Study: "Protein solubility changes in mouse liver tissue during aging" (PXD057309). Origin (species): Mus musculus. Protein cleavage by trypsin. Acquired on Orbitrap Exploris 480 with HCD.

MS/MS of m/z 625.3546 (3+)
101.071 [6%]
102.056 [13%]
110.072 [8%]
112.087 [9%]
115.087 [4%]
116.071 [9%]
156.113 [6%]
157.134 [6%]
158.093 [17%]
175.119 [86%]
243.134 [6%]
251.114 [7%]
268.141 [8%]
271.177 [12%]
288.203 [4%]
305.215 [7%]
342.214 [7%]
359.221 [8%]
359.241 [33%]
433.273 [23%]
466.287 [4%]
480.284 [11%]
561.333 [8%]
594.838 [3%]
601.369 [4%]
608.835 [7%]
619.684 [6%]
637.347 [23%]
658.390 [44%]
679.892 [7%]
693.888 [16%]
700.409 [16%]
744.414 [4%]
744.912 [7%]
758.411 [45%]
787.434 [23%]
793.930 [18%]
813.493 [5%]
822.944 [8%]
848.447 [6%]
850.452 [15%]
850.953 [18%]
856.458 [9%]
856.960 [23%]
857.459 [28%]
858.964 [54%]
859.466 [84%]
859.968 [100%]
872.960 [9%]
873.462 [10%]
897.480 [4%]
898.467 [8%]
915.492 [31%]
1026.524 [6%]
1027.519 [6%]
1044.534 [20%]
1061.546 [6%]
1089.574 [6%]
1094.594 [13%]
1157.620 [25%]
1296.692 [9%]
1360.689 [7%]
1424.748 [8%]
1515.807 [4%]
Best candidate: (+304.21)-QQRLEQEGLEALR
Conf.: secure, 99%
Modified residues: a TMTpro tag on the N-terminus | Bonds covered: 12 of 12 | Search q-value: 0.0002 | Precursor neutral mass: 1873.042 Da | Residues the ladder does not order: none
Explained peaks:
mz,ion
101.071,Q immonium
102.056,E immonium
112.087,R-17 immonium
158.093,y1-17
175.119,y1
243.134,internal LE
271.177,y2-17
288.203,y2
305.215,intact tag
342.214,y3-17
359.221,b3^2
359.241,y3
433.273,b1
480.284,b5^2
561.333,b2
601.369,y5
608.835,b7^2
619.684,precursor-17^3
637.347,b8^2
658.390,y6
693.888,b9^2
700.409,b3-17
758.411,b10^2
787.434,y7
793.930,b11^2
813.493,b4-17
897.480,y8-18
898.467,y8-17
915.492,y8
1026.524,y9-18
1027.519,y9-18+i
1044.534,y9
1157.620,y10
1296.692,y11-17
1424.748,y12-17
1515.807,b10